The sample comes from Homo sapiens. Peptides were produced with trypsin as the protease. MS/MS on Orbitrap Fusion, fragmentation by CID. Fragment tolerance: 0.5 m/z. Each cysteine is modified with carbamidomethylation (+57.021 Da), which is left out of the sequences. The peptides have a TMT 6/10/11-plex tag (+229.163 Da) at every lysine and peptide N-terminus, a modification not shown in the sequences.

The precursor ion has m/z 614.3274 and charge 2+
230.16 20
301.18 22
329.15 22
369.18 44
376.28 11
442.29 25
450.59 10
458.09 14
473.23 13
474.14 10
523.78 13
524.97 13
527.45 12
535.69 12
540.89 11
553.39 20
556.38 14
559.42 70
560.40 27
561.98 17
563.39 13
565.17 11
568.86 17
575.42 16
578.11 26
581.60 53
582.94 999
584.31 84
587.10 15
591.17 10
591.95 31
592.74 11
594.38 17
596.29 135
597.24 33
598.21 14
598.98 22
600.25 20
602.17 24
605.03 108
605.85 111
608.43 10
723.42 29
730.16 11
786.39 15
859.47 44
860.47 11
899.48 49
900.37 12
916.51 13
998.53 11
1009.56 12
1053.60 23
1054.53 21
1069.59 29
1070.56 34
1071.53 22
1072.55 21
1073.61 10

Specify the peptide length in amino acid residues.
It contains 8 residues.

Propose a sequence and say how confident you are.
1. VICQEGHR [confident]

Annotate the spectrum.
a1: 301.18
b1: 329.15
y3: 369.18
b2: 442.29
b3-18: 584.31
b3: 602.17
prec-18^2+: 605.03
b5: 859.47
b5 13C: 860.47
b7: 1053.60